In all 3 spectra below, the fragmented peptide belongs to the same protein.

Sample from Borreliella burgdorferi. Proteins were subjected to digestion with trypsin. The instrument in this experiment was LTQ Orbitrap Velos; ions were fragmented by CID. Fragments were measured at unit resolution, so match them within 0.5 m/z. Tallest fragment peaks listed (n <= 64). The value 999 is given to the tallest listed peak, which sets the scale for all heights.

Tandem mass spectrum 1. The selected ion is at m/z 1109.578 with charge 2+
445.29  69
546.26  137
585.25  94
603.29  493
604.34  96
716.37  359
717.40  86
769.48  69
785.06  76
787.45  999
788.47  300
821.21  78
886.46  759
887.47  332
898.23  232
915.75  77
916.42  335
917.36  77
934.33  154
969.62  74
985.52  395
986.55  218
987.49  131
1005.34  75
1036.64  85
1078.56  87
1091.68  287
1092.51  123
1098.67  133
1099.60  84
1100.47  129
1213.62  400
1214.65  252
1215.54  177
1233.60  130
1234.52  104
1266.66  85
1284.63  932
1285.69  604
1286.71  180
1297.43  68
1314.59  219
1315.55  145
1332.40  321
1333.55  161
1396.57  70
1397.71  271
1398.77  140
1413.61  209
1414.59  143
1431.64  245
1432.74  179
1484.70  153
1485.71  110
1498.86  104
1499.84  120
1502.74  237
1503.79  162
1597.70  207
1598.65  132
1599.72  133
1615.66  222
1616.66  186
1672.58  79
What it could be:
* SGETEDTTIADLVVALGTGQIK: very strong
Assigned peaks:
445.29  69 y4
546.26  137 y5
585.25  94 y6-H2O
603.29  493 y6
604.34  96 y6 M+1
716.37  359 y7
717.40  86 y7 M+1
769.48  69 y8-H2O
785.06  76 unknown
787.45  999 y8
788.47  300 y8 M+1
821.21  78 b8
886.46  759 y9
887.47  332 y9 M+1
898.23  232 unknown
915.75  77 unknown
916.42  335 b9-H2O
917.36  77 b9-H2O M+1
934.33  154 b9
969.62  74 unknown
985.52  395 y10
986.55  218 y10 M+1
987.49  131 unknown
1005.34  75 b10
1036.64  85 unknown
1078.56  87 unknown
1091.68  287 unknown
1092.51  123 unknown
1098.67  133 y11
1099.60  84 y11 M+1
1100.47  129 prec-H2O^2
1213.62  400 y12
1214.65  252 y12 M+1
1215.54  177 unknown
1233.60  130 b12
1234.52  104 b12 M+1
1266.66  85 y13-H2O
1284.63  932 y13
1285.69  604 y13 M+1
1286.71  180 unknown
1297.43  68 unknown
1314.59  219 b13-H2O
1315.55  145 b13-H2O M+1
1332.40  321 b13
1333.55  161 b13 M+1
1396.57  70 unknown
1397.71  271 y14
1398.77  140 y14 M+1
1413.61  209 b14-H2O
1414.59  143 b14-H2O M+1
1431.64  245 b14
1432.74  179 b14 M+1
1484.70  153 b15-H2O
1485.71  110 b15-H2O M+1
1498.86  104 y15
1499.84  120 y15 M+1
1502.74  237 b15
1503.79  162 b15 M+1
1597.70  207 b16-H2O
1598.65  132 b16-H2O M+1
1599.72  133 unknown
1615.66  222 b16
1616.66  186 b16 M+1
1672.58  79 b17

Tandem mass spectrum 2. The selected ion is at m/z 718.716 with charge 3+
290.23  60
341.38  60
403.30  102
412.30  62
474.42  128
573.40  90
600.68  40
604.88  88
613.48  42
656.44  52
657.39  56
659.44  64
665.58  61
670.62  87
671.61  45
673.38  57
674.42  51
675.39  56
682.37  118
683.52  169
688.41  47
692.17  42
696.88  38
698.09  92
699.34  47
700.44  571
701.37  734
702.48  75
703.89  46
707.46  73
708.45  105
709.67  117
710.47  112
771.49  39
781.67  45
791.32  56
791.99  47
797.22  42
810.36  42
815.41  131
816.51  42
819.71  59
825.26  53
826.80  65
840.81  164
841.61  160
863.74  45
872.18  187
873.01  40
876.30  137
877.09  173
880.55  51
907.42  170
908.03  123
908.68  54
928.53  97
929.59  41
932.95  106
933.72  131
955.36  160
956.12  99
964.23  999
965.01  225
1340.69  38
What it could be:
* NIIAPELEGMSALNQVAIDR: strong
Assigned peaks:
290.23  60 y2
341.38  60 unknown
403.30  102 y3
412.30  62 b4
474.42  128 y4
573.40  90 y5
600.68  40 unknown
604.88  88 b12-H2O^2
613.48  42 unknown
656.44  52 unknown
657.39  56 unknown
659.44  64 unknown
665.58  61 unknown
670.62  87 b13^2
671.61  45 unknown
673.38  57 unknown
674.42  51 unknown
675.39  56 unknown
682.37  118 unknown
683.52  169 unknown
688.41  47 unknown
692.17  42 unknown
696.88  38 unknown
698.09  92 unknown
699.34  47 unknown
700.44  571 unknown
701.37  734 y6
702.48  75 unknown
703.89  46 unknown
707.46  73 unknown
708.45  105 unknown
709.67  117 unknown
710.47  112 unknown
771.49  39 unknown
781.67  45 unknown
791.32  56 b15^2
791.99  47 unknown
797.22  42 unknown
810.36  42 unknown
815.41  131 y7
816.51  42 y7 M+1
819.71  59 unknown
825.26  53 unknown
826.80  65 unknown
840.81  164 b16^2
841.61  160 unknown
863.74  45 unknown
872.18  187 y16^2
873.01  40 unknown
876.30  137 b17^2
877.09  173 unknown
880.55  51 b8
907.42  170 y17^2
908.03  123 unknown
908.68  54 unknown
928.53  97 y8
929.59  41 y8 M+1
932.95  106 b18^2
933.72  131 unknown
955.36  160 unknown
956.12  99 unknown
964.23  999 y18^2
965.01  225 unknown
1340.69  38 unknown

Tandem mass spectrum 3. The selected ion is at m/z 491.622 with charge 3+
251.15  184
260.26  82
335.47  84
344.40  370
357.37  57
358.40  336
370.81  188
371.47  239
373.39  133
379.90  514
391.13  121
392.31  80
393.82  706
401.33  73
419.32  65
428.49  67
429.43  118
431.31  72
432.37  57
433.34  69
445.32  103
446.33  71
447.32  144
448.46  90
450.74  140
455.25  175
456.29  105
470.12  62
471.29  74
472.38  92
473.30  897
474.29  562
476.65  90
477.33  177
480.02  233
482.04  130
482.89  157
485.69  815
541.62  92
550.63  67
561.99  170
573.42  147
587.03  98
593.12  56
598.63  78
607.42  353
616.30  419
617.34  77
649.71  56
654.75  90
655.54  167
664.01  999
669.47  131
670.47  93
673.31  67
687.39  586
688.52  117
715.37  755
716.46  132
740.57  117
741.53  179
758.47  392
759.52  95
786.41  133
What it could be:
* KGIEMGVANSILIK: very strong
Assigned peaks:
251.15  184 unknown
260.26  82 y2
335.47  84 unknown
344.40  370 y6^2
357.37  57 unknown
358.40  336 b7^2
370.81  188 unknown
371.47  239 unknown
373.39  133 y3
379.90  514 y7^2
391.13  121 unknown
392.31  80 unknown
393.82  706 b8^2
401.33  73 unknown
419.32  65 unknown
428.49  67 unknown
429.43  118 y8^2
431.31  72 unknown
432.37  57 unknown
433.34  69 unknown
445.32  103 unknown
446.33  71 unknown
447.32  144 unknown
448.46  90 unknown
450.74  140 b9^2
455.25  175 unknown
456.29  105 unknown
470.12  62 unknown
471.29  74 unknown
472.38  92 unknown
473.30  897 unknown
474.29  562 unknown
476.65  90 unknown
477.33  177 unknown
480.02  233 unknown
482.04  130 unknown
482.89  157 unknown
485.69  815 prec-H2O^3
541.62  92 unknown
550.63  67 unknown
561.99  170 unknown
573.42  147 y5
587.03  98 unknown
593.12  56 unknown
598.63  78 unknown
607.42  353 b12^2
616.30  419 b6
617.34  77 b6 M+1
649.71  56 unknown
654.75  90 unknown
655.54  167 unknown
664.01  999 b13^2
669.47  131 unknown
670.47  93 unknown
673.31  67 unknown
687.39  586 y6
688.52  117 y6 M+1
715.37  755 b7
716.46  132 b7 M+1
740.57  117 unknown
741.53  179 unknown
758.47  392 y7
759.52  95 y7 M+1
786.41  133 b8

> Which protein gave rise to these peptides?
Enolase (eno, O51312).

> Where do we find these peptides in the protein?
NIIAPELEGMSALNQVAIDR (74-93), KGIEMGVANSILIK (328-341), SGETEDTTIADLVVALGTGQIK (371-392).

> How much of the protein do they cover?
The peptides cover 56 of the 433 residues, i.e. 13%.